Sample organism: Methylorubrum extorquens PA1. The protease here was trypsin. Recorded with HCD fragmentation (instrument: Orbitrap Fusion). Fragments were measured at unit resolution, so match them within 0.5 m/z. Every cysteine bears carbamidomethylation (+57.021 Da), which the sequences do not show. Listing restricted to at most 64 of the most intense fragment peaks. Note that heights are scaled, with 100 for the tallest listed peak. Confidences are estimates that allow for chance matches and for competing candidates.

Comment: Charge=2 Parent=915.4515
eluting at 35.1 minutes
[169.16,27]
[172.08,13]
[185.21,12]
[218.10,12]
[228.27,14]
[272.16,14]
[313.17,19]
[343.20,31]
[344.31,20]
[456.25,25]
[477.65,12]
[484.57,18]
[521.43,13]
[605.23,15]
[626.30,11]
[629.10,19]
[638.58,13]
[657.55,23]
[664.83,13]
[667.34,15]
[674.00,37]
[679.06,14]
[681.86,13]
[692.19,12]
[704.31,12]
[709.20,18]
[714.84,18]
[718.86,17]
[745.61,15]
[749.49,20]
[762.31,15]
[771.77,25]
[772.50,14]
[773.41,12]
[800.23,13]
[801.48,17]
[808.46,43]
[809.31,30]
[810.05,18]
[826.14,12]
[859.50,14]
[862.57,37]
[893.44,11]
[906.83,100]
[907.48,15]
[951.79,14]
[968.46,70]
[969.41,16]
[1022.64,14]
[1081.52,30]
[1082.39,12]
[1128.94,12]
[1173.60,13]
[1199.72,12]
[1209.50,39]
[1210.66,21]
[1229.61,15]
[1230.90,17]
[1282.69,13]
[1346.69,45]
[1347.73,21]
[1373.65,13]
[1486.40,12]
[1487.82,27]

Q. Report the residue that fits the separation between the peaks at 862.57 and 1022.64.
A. It works out to 160.07, which fits cysteine (C) with carbamidomethylation (residue mass 160.03).

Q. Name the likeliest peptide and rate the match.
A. LVEAAHQICPYSNATR
Chance of being right: 0.99
Other contenders: nothing close

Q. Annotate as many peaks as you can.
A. y7 808.46; y8 968.46; y9 1081.52; y10 1209.50; y11 1346.69; y11²⁺ 674.00; b7 749.49; b8 862.57; b9 1022.64; b11 1282.69; a2 185.21; a5 456.25; precursor-H2O²⁺ 906.83; y8 13C 969.41; y9 13C 1082.39; y10 13C 1210.66; y11 13C 1347.73